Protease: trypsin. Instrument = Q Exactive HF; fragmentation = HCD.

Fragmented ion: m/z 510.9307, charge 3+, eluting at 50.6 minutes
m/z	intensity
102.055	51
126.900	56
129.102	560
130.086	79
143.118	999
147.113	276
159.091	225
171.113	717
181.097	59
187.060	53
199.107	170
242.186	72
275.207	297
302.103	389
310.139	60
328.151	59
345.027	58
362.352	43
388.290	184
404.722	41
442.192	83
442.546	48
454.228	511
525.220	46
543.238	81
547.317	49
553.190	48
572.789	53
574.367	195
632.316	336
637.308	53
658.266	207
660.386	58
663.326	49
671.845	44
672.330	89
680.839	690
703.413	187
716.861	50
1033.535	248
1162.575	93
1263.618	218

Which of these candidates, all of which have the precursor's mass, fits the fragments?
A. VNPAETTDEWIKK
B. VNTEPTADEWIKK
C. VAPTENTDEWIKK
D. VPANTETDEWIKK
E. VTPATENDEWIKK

Answer C: VAPTENTDEWIKK. Matched b and y ions: 5 for A, 5 for B, 11 for C, 7 for D and 6 for E.

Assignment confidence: very high
Peaks accounted for:
147.113,y1
275.207,y2
388.290,y3
574.367,y4
703.413,y5
1033.535,y8
1162.575,y9
1263.618,y10
632.316,y10(2+)
680.839,y11(2+)
454.228,y11(3+)
171.113,b2
129.102,y1-H2O
130.086,y1-NH3
572.789,y9-H2O(2+)
672.330,y11-NH3(2+)
143.118,a2
181.097,internal PT-H2O
199.107,internal PT
242.186,internal IK
310.139,internal PTE-H2O
328.151,internal PTE
442.192,internal PTEN
543.238,internal PTENT
658.266,internal PTENTD
102.055,Imm-E
159.091,Imm-W